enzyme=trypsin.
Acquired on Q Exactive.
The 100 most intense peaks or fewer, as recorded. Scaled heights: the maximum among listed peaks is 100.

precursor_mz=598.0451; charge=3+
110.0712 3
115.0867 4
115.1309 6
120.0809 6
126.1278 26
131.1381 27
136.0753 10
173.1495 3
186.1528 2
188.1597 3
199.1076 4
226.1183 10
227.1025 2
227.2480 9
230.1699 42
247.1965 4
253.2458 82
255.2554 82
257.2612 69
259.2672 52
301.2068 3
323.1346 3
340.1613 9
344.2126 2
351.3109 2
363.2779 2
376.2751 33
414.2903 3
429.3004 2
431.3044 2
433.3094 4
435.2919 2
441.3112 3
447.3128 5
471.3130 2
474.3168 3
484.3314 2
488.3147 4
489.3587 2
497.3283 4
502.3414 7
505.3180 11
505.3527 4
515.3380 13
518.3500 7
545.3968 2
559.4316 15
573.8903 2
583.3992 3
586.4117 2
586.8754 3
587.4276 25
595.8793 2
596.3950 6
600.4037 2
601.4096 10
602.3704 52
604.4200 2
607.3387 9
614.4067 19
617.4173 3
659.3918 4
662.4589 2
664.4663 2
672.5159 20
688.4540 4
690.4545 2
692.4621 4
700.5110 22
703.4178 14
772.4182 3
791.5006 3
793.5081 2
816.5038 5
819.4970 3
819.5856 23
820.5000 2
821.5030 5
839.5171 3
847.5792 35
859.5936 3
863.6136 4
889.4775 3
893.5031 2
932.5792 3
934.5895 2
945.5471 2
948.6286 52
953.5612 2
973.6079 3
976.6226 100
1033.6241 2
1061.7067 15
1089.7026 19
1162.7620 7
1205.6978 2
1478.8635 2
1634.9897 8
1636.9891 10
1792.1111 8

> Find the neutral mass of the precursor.
1791.113 Da, the result of (m/z minus 1.00728) times 3.

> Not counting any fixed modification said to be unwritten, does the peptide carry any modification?
Yes, it bears a TMT 6/10/11-plex tag on the N-terminus, a TMT 6/10/11-plex tag on K1 and a TMT 6/10/11-plex tag on K9.

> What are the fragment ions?
y_1 (376.2751), y_2 (505.3180), y_3 (602.3704), y_4 (703.4178), y_5 (816.5038), y_6 (945.5471), y_8 (1205.6978), b_1 (587.4276), b_2 (700.5110), b_3 (847.5792), b_4 (976.6226), b_5 (1089.7026), b_6(2+) (595.8793), b_6-18(2+) (586.8754), a_1 (559.4316), a_2 (672.5159), a_3 (819.5856), a_4 (948.6286), a_5 (1061.7067), prec (1792.1111), Imm-F (120.0809), tag ion (230.1699), tag reporter (126.1278), tag reporter (131.1381)

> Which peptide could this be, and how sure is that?
(tmt)-K(tmt)LFEITPEK(tmt)
Chance of being right: 99%